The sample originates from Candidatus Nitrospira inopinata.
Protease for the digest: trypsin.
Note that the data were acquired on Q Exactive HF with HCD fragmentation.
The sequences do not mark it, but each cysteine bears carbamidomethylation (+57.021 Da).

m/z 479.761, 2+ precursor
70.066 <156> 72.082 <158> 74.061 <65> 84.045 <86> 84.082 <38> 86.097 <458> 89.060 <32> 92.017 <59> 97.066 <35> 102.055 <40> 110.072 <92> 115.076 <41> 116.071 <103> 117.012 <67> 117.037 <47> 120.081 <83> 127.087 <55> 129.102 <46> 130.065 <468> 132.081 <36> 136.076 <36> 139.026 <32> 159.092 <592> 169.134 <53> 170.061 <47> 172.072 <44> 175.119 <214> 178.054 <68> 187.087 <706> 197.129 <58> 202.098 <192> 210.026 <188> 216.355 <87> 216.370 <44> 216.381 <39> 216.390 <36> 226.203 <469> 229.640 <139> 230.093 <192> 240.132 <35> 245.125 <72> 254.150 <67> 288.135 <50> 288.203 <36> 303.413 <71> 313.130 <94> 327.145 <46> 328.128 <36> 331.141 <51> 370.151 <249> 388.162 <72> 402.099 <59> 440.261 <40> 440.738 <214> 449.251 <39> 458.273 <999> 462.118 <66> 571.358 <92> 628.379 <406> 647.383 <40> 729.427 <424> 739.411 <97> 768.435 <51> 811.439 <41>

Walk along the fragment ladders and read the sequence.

Precursor m/z 479.761, charge 2+, neutral mass 957.507 Da.

Reading from the C-terminal end, the y series starts at water plus a proton (19.018):
y1 175.119: +156.101 = R
y? 458.273: +283.154 = an unread stretch
y? 571.358: +113.085 = L/I
y? 628.379: +57.021 = G
y? 729.427: +101.048 = T
Last y ion to whole peptide (MH+): 229.09 = a gap (could be D + N, or Q + T, in either order)

Take a proton (1.007) as the start and read the b series from the N-terminus:
b? 230.093: +229.086 = a gap (could be D + N, in either order)
b? 331.141: +101.048 = T
b? 388.162: +57.021 = G

Putting the steps together: (229.086 Da)TGL(283.154 Da)R. This is not a full sequence. Each L may be isoleucine.

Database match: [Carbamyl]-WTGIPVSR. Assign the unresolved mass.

The gap of 229.086 is [Carbamyl]-W, calculated 229.085.
The gap of 283.154 is PVS, calculated 283.153.
Whole peptide: calculated 957.503 Da, measured 957.507.

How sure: 90%
Fragment annotation:
- immonium P, 70.066
- immonium V, 72.082
- immonium T, 74.061
- immonium L/I, 86.097
- immonium W, 159.092
- internal PV-CO, 169.134
- y(1), 175.119
- internal PV, 197.129
- a(1), 202.098
- y(4)++, 229.640
- b(1), 230.093
- y(2)-NH3, 245.125
- b(2)-H2O, 313.130
- b(2), 331.141
- b(3)-H2O, 370.151
- b(3), 388.162
- y(4)-H2O, 440.261
- y(4), 458.273
- y(5), 571.358
- y(6), 628.379
- y(7), 729.427